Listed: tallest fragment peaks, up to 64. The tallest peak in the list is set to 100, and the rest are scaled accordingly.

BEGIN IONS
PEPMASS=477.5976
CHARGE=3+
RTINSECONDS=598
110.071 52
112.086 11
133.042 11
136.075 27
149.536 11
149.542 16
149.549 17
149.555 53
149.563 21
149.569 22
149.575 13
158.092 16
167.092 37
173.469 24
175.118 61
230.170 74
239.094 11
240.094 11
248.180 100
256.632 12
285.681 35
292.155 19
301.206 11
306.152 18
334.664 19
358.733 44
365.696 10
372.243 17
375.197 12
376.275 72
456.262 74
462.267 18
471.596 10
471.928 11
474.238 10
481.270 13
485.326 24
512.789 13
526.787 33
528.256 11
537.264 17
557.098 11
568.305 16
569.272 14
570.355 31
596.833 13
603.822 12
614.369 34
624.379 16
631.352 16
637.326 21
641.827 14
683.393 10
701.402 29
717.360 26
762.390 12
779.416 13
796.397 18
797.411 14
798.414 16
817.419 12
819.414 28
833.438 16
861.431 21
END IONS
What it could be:
* [+229.1629]-AALESC[+57.0215]H[+57.0215]K[+229.1629] [90%]
PTMs: a TMT 6/10/11-plex tag on the N-terminus, carbamidomethylation on C6, carbamidomethylation on H7 and a TMT 6/10/11-plex tag on K8; Molecular formula: C55[13C]8H105N15[15N]2O18S; Theoretical neutral mass: 1429.7753 Da; Share of listed intensity explained: 33%; Bond coverage: 7 of 7; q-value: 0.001; Taxon: Chaetomium thermophilum; Neutral mass: 1429.771 Da; Residues the ladder does not order: none
Identified fragments: 110.071 = imm H, 133.042 = imm C(cam), 230.170 = cleaved tag, 285.681 = y2 2+, 301.206 = b1, 365.696 = y3 2+, 372.243 = b2, 376.275 = y1, 471.596 = precursor-H2O 3+, 471.928 = precursor-H2O 3+ isotope, 485.326 = b3, 528.256 = b7 2+, 570.355 = y2, 614.369 = b4, 683.393 = b5-H2O, 701.402 = b5, 817.419 = y4, 833.438 = a6, 861.431 = b6

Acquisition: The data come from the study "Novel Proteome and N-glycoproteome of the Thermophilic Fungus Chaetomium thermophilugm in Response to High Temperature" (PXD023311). Sample from Thermochaetoides thermophila. Digestion of the proteins employed trypsin. Instrument: Q Exactive Plus (fragmentation by HCD).